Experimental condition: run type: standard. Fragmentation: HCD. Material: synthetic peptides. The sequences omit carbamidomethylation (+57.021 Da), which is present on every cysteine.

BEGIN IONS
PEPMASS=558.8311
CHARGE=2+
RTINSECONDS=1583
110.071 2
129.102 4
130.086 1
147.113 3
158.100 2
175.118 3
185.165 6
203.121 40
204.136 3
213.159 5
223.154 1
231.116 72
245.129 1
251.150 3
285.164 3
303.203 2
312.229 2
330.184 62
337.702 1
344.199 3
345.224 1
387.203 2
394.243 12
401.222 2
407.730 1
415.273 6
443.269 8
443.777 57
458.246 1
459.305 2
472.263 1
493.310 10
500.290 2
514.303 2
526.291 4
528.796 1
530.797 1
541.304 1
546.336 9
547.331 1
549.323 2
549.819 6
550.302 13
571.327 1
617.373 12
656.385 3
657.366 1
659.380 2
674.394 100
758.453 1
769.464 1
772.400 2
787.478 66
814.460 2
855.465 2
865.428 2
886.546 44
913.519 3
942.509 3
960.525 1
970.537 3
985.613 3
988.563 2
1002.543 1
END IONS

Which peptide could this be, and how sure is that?
MVVLGASRVGK - 0.99

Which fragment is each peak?
147.113 [y1] | 204.136 [y2] | 303.203 [y3] | 459.305 [y4] | 546.336 [y5] | 617.373 [y6] | 674.394 [y7] | 337.702 [y7++] | 787.478 [y8] | 394.243 [y8++] | 886.546 [y9] | 443.777 [y9++] | 985.613 [y10] | 493.310 [y10++] | 231.116 [b2] | 330.184 [b3] | 443.269 [b4] | 500.290 [b5] | 571.327 [b6] | 814.460 [b8] | 407.730 [b8++] | 129.102 [y1-H2O] | 130.086 [y1-NH3] | 656.385 [y7-H2O] | 657.366 [y7-NH3] | 769.464 [y8-H2O] | 203.121 [a2] | 415.273 [a4] | 185.165 [int(VL-CO)] | 213.159 [int(VL)] | 312.229 [int(VVL)]

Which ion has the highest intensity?
The annotation at m/z 674.394 is y7, which stands for the last 7 residues (GASRVGK), charge 1+.

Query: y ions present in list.
y1, y2, y3, y4, y5, y6, y7, y8, y9 and y10.